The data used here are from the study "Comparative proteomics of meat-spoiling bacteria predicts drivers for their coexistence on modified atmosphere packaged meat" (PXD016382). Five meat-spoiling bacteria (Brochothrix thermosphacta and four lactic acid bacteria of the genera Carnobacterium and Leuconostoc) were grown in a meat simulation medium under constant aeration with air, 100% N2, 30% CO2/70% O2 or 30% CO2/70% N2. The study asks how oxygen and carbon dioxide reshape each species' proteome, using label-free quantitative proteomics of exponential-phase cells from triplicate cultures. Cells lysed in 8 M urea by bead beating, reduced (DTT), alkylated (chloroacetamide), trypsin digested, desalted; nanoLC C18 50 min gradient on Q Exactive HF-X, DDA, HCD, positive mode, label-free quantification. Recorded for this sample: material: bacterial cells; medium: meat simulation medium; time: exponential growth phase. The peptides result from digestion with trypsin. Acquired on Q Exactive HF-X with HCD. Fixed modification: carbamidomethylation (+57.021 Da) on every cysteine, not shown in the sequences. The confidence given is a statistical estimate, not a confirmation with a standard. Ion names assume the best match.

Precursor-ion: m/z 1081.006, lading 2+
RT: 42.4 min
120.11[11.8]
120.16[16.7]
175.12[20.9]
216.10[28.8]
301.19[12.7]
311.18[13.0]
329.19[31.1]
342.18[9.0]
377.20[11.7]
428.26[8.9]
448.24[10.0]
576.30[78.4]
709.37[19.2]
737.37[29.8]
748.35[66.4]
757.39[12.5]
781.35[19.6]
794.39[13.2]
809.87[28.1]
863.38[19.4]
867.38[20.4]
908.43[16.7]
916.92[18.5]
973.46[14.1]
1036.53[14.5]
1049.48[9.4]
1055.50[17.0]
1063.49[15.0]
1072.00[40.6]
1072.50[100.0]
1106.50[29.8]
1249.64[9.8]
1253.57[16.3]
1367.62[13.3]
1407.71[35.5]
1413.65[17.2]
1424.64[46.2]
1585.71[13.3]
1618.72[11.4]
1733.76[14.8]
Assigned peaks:
175.12 → y1 +R
377.20 → y3 +AM
448.24 → y4 +A
576.30 → y6 +GA
748.35 → y8 +GD
863.38 → y9 +D
1049.48 → y11 +SV
1106.50 → y12 +G
1253.57 → y13 +F
1367.62 → y14 +N
1424.64 → y15 +G
781.35 → y16^2 +H
1618.72 → y17 +G
809.87 → y17^2
1733.76 → y18 +D
867.38 → y18^2
916.92 → y19^2 +V
973.46 → y20^2 +L
216.10 → b2 +NT
329.19 → b3 +L
428.26 → b4 +V
737.37 → b7 +DGH
794.39 → b8 +G
908.43 → b9 +N
1055.50 → b10 +F
1413.65 → b14
1585.71 → b16 +GD
311.18 → b3-H2O
301.19 → a3
709.37 → a7
1072.00 → prec-H2O^2
1072.50 → prec-NH3^2
Peptide: NTLVDGHGNFGSVDGDGAAAMR (confident)
Modified residues: none
Source protein: DNA gyrase subunit A (gyrA, A0AAW9K1X2)
Precursor neutral mass: 2159.997 Da